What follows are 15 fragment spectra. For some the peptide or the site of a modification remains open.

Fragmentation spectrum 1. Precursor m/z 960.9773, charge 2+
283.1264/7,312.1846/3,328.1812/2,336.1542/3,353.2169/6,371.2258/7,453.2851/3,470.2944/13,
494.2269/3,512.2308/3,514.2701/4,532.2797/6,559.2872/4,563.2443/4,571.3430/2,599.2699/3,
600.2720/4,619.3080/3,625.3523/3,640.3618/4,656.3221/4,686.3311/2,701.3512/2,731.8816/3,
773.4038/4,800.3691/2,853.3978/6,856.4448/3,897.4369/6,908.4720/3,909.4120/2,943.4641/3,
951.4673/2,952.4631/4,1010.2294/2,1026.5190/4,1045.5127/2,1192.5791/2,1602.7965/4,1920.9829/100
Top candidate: AVSLVTDSTSTFLSQTTY
Assignment confidence: 90%
Formula: C84H133N19O32
Share of listed intensity explained: 24%
Organism: Homo sapiens
Neutral mass: 1919.940 Da
Assignments: y2 at 283.13 | int STF at 336.15 | b4-H2O at 353.22 | b4 at 371.23 | b5 at 470.29 | y4-H2O at 494.23 | y4 at 512.23 | b6 at 571.34 | y5 at 599.27 | b8 at 773.40 | b9-H2O at 856.44 | b10-H2O at 943.46 | prec-NH3²⁺ at 952.46

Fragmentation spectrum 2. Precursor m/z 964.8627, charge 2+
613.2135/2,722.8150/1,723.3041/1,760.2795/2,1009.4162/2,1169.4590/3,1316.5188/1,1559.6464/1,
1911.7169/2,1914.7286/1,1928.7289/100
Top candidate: C[Cysteinyl]FDKFC[Carbamidomethyl]ANTC[Carbamidomethyl]VEC[Carbamidomethyl]R
Assignment confidence: 40%
Neutral mass: 1927.711 Da
Assignments: b4 at 613.21 | y11²⁺ at 722.82 | y5 at 723.30 | b5 at 760.28 | y8 at 1009.42 | y9 at 1169.46 | y10 at 1316.52 | y12 at 1559.65 | prec at 1928.73

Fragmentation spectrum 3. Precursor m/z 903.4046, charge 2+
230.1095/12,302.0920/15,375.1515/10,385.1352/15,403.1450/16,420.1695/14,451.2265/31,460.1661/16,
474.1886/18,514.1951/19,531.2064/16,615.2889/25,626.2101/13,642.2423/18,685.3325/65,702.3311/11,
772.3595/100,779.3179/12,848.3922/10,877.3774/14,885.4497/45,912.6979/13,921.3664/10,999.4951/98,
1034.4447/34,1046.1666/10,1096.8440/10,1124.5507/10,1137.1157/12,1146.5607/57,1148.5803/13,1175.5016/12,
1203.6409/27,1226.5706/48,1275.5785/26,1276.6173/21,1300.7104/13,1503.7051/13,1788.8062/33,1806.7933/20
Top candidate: AN[Deamidated]DTQEFNLSAYFER
Assignment confidence: 98%
Formula: C79H112N20O29
Share of listed intensity explained: 60%
Organism: Homo sapiens
Neutral mass: 1804.795 Da
Assignments: a4 at 375.15 | b4-H2O at 385.14 | b4 at 403.15 | y3 at 451.23 | int N[Deamidated]DTQ at 460.17 | b5 at 531.21 | b6-H2O at 642.24 | y5 at 685.33 | y11²⁺ at 702.33 | y6 at 772.36 | y7 at 885.45 | b8 at 921.37 | y8 at 999.50 | b9 at 1034.44 | y9 at 1146.56 | b11-NH3 at 1175.50 | y10 at 1275.58

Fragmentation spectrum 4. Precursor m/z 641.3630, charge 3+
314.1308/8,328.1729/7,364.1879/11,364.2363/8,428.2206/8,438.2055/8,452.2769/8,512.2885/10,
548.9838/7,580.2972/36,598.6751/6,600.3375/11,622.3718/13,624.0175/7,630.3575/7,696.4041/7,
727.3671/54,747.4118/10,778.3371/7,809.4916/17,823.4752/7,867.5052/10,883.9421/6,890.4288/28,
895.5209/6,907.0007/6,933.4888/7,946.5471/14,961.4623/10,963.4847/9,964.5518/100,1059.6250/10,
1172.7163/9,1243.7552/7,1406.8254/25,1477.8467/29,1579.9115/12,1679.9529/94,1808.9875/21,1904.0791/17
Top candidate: IETTAYALLHLLLHEGK
Assignment confidence: 99%
Formula: C89H144N22O25
Share of listed intensity explained: 38%
Neutral mass: 1921.067 Da
Assignments: int LLH at 364.24 | y11²⁺ at 622.37 | y6 at 696.40 | y7 at 809.49 | y8 at 946.55 | y9 at 1059.63 | y10 at 1172.72 | y11 at 1243.76 | y12 at 1406.83 | y13 at 1477.85 | y15 at 1679.95 | y16 at 1808.99

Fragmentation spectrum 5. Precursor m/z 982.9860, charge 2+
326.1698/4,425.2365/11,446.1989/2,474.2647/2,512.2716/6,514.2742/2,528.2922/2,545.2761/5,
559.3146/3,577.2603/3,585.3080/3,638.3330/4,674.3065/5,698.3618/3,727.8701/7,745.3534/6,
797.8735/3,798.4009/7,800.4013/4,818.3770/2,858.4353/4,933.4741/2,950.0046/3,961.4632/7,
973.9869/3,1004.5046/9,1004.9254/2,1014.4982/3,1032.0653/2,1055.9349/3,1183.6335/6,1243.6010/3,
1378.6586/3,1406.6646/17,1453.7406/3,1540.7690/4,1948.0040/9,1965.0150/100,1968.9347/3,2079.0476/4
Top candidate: LDN[Deamidated]GQVGLYPANYVEAIQ
Assignment confidence: 45%
Also possible: LDNGQ[Deamidated]VGLYPANYVEAIQ 5%
Positional isomers that this scan does not fully resolve.
Neutral mass: 1963.957 Da
Assignments (best match): y5 at 559.31 | b8 at 798.40 | a9 at 933.47 | b9 at 961.46 | prec-H2O²⁺ at 973.99 | y9 at 1004.50 | b12 at 1243.60 | b13 at 1406.66

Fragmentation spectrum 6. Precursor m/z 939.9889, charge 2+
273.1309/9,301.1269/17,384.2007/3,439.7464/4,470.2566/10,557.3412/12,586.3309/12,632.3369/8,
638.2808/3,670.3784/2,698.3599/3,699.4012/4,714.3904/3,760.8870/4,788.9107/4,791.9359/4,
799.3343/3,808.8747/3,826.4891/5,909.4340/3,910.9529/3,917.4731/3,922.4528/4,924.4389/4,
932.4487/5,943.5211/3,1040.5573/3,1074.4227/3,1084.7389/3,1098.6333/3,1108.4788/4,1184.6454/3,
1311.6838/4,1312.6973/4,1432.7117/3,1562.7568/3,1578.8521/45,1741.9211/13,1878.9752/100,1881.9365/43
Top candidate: HYPGIGPVDESGIPTAIR
Assignment confidence: 65%
Neutral mass: 1877.963 Da
Assignments: a2 at 273.13 | b2 at 301.13 | y5 at 557.34 | b15²⁺ at 760.89 | y9 at 943.52 | y10-H2O at 1040.56 | y13 at 1311.68 | y13 M+1 at 1312.70 | y16 at 1578.85 | y17 at 1741.92 | prec at 1878.98

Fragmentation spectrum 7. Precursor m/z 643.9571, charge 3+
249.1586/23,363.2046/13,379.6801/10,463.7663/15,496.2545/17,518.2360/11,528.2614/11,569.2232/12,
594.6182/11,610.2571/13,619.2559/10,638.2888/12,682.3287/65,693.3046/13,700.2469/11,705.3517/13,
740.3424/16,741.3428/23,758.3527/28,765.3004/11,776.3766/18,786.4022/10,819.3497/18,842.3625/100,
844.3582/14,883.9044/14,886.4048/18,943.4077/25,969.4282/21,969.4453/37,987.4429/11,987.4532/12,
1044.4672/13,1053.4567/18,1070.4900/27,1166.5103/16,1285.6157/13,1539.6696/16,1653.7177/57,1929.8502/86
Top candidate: YINHETQTTC[Carbamidomethyl]WDHPK
Assignment confidence: 99%
Formula: C84H120N24O27S
Share of listed intensity explained: 60%
Organism: Homo sapiens
Neutral mass: 1928.849 Da
Assignments: a2 at 249.16 | a3 at 363.20 | b6²⁺ at 379.68 | y4 at 496.25 | b4 at 528.26 | prec-NH3³⁺ at 638.29 | y5 at 682.33 | y11-NH3²⁺ at 693.30 | b6-H2O at 740.34 | b6 at 758.35 | y6 at 842.36 | y14²⁺ at 883.90 | b7 at 886.40 | y7 at 943.41 | b8-H2O at 969.45 | b8 at 987.45 | y8 at 1044.47 | b9-H2O at 1070.49 | y12 at 1539.67 | y13 at 1653.72

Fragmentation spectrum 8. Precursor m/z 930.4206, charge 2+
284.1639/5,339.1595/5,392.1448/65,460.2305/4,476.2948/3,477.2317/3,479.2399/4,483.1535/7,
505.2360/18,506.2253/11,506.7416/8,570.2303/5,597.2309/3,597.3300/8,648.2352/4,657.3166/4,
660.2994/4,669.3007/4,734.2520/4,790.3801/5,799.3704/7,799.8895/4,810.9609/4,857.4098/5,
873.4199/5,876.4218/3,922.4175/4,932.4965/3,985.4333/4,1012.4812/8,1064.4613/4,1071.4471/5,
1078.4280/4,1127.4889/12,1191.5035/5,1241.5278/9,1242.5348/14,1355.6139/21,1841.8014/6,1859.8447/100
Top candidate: DFEIIDN[Deamidated]HDYSYTVK
Assignment confidence: 99%
Formula: C84H118N18O30
Share of listed intensity explained: 69%
Organism: Homo sapiens
Neutral mass: 1858.827 Da
Assignments: b3 at 392.14 | b4 at 505.24 | y8²⁺ at 506.74 | y5 at 597.33 | y11-H2O²⁺ at 669.30 | y13-H2O²⁺ at 790.38 | y13²⁺ at 799.37 | y7-H2O at 857.41 | b8 at 985.43 | y8 at 1012.48 | y9 at 1127.49 | y10 at 1242.53 | y11 at 1355.61 | prec at 1859.84

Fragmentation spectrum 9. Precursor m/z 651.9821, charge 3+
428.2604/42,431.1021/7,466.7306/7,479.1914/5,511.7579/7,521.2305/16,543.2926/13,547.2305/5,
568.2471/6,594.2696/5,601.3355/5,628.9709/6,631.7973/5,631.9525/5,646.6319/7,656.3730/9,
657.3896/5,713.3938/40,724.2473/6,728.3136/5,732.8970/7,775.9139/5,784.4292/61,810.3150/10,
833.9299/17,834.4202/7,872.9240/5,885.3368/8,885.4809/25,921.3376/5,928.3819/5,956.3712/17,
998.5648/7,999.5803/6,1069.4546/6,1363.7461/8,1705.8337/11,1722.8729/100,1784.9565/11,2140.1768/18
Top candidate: AC[Carbamidomethyl]GDSTLTQITAGLDPVGR + a sodium ion in place of a proton (+21.982 Da) (site open)
Assignment confidence: 40%
Neutral mass: 1952.924 Da
Assignments: y4 at 428.26 | y5 at 543.29 | y6 at 656.37 | y7 at 713.39 | y8 at 784.43 | b8-H2O at 810.32 | y9 at 885.48 | a9 at 928.38 | b9 at 956.37 | y10 at 998.56 | b10 at 1069.45 | y17-NH3 at 1705.83 | y17 at 1722.87

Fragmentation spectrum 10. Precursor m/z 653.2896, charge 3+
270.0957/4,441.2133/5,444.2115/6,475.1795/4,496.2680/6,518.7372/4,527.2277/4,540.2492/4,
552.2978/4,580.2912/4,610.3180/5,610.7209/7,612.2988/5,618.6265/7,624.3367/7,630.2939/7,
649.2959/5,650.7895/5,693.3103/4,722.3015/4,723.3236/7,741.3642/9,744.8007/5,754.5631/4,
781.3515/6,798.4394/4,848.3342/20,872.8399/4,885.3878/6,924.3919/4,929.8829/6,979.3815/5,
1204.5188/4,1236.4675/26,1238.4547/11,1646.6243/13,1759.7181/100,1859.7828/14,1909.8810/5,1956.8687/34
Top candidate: VVIC[Carbamidomethyl]HLPC[Carbamidomethyl]MN[Ammonia-loss]GGQC[Carbamidomethyl]SSR
Assignment confidence: 25%
Also possible: VVIC[Carbamidomethyl]HLPC[Carbamidomethyl]MNGGQ[Ammonia-loss]C[Carbamidomethyl]SSR 10%
Positional isomers that this scan does not fully resolve.
Neutral mass: 1956.847 Da
Assignments (best match): y8 at 848.33 | y16²⁺ at 929.88 | y9 at 979.38 | y11 at 1236.47 | y14 at 1646.62 | y15 at 1759.72

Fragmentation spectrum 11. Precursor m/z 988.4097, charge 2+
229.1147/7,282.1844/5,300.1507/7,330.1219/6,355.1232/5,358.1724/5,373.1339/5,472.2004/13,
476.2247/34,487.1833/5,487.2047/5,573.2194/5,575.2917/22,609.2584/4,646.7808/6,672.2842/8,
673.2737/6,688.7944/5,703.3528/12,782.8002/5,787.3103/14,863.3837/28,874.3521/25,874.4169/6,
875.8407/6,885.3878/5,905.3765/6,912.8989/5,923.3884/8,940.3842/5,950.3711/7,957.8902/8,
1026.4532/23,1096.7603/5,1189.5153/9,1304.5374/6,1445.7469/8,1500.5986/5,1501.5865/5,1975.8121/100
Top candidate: DEENGKNYYFVSHDQM
Assignment confidence: 55%
Neutral mass: 1974.805 Da
Assignments: int EEN-H2O at 355.12 | int EEN at 373.13 | b6 at 673.27 | b7 at 787.31 | y7 at 863.38 | b15-NH3²⁺ at 905.38 | b8 at 950.37 | y8 at 1026.45 | y9 at 1189.52 | prec at 1975.81

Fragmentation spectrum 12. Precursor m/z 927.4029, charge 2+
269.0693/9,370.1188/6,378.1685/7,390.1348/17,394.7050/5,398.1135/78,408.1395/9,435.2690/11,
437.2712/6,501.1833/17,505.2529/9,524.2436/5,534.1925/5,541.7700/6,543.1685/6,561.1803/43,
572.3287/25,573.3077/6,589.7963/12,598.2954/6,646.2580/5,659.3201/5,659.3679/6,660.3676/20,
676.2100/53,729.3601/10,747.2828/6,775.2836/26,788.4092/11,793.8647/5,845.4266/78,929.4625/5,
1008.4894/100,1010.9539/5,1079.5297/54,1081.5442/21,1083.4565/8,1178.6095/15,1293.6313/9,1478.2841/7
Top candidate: unidentified
Neutral mass: 1852.791 Da

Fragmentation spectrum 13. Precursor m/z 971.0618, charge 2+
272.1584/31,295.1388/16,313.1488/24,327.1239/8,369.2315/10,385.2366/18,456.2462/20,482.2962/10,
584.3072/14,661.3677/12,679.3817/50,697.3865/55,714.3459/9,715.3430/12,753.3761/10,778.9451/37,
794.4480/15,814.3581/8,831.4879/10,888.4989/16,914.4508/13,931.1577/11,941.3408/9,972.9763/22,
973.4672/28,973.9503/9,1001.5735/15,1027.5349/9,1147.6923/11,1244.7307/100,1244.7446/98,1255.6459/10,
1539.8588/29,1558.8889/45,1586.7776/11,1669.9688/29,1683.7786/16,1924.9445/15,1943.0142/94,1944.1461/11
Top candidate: SALLPSQPPPAAVNALGLPK
Assignment confidence: 90%
Formula: C89H149N23O25
Share of listed intensity explained: 42%
Organism: Homo sapiens
Neutral mass: 1940.109 Da
Assignments: b3 at 272.16 | int PSQ-H2O at 295.14 | int PSQ at 313.15 | b5 at 482.30 | b7-H2O at 679.38 | b7 at 697.39 | y16²⁺ at 778.95 | b8 at 794.45 | y12 at 1147.69 | y13 at 1244.73 | y16-NH3 at 1539.86 | y17 at 1669.97

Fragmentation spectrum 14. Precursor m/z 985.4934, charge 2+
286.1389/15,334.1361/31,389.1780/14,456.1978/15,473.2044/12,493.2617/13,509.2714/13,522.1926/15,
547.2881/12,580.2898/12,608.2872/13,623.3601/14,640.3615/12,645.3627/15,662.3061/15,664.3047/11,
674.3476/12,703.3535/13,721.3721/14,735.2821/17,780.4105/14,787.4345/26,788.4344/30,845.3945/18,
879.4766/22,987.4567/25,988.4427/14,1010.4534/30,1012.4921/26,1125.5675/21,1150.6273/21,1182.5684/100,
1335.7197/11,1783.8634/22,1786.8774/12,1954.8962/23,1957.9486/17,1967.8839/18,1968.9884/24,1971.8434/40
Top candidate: VSAN[Deamidated]GSTLNIYGALTSDTGK
Assignment confidence: 60%
Also possible: VSANGSTLN[Deamidated]IYGALTSDTGK 25%
Positional isomers that this scan does not fully resolve.
Neutral mass: 1968.972 Da
Assignments (best match): y6 at 608.29 | y7-H2O at 703.35 | y7 at 721.37 | b9 at 845.39 | y10 at 1012.49 | y11 at 1125.57 | y18 at 1783.86

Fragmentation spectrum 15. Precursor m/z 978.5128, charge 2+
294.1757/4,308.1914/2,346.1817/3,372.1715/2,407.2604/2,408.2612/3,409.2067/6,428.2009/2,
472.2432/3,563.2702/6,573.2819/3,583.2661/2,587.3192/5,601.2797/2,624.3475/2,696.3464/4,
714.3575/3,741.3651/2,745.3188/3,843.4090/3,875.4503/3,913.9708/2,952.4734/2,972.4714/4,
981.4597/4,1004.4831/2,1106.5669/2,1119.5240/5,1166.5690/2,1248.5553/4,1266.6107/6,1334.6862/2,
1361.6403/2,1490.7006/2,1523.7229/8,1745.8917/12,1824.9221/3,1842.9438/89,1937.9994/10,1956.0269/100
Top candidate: IPPVNTN[Deamidated]LENLYLQGNR
Assignment confidence: 75%
Also possible: IPPVN[Deamidated]TNLENLYLQGNR 10%; IPPVNTNLEN[Deamidated]LYLQGNR 5%
Positional isomers that this scan does not fully resolve.
Organism: Homo sapiens
Neutral mass: 1955.011 Da
Assignments (best match): b3 at 308.19 | y3 at 346.18 | b4 at 407.26 | y5 at 587.32 | y9 at 1106.57 | y11 at 1334.69 | y15 at 1745.89 | y16-H2O at 1824.92 | y16 at 1842.94 | prec at 1956.03

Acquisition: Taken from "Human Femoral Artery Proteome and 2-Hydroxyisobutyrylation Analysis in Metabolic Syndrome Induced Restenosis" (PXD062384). Sample source (organism): Homo sapiens. Proteins were subjected to digestion with trypsin. Data were collected on timsTOF Pro. Note that fragments of known charge are reported as if singly charged.